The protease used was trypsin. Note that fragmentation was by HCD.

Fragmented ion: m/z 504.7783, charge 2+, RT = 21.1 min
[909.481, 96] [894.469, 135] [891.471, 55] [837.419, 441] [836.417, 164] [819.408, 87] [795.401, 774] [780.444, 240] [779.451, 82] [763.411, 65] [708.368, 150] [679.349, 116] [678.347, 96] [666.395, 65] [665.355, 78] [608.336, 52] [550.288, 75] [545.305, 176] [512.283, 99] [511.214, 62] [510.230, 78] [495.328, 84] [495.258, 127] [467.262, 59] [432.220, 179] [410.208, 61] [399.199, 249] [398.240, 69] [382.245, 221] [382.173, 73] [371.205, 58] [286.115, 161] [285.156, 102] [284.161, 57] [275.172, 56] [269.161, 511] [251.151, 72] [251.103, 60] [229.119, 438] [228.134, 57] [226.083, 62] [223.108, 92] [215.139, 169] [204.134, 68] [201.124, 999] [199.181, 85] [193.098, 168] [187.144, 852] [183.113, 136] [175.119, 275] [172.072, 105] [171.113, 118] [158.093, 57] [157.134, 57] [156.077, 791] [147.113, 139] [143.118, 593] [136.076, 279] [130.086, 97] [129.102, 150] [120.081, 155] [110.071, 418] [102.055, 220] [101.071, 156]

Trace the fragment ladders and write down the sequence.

The precursor, m/z 504.7783 with charge state 2+, has neutral mass 1007.542 Da.

y ladder as read from the C-terminus, with water plus a proton (19.018) as the base:
y1 156.077: +137.059 = H
y2 269.161: +113.084 = L/I
y3 382.245: +113.084 = L/I
y4 495.328: +113.083 = L/I
y6 666.395: +171.067 = a gap that could be G + N
y7 780.444: +114.049 = N
y8 909.481: +129.037 = E
Spacing between the final y ion and MH+: 99.07 = V

What the steps support is VEN{171.067}LLLH; they leave the rest open. Each L may be isoleucine.

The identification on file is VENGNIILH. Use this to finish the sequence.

GN weighs 171.064, for the gap of 171.067.
Its calculated mass is 1007.540 Da, and the precursor gives 1007.542.

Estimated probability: 0.99
Assigned peaks: 156.077 [y1] | 269.161 [y2] | 382.245 [y3] | 495.328 [y4] | 666.395 [y6] | 780.444 [y7] | 909.481 [y8] | 229.119 [b2] | 251.151 [y2-H2O] | 763.411 [y7-NH3] | 891.471 [y8-H2O] | 382.173 [b4-H2O] | 201.124 [a2] | 285.156 [int. GNI] | 286.115 [int. NGN] | 398.240 [int. GNII] | 399.199 [int. NGNI] | 102.055 [imm(E)] | 110.071 [imm(H)]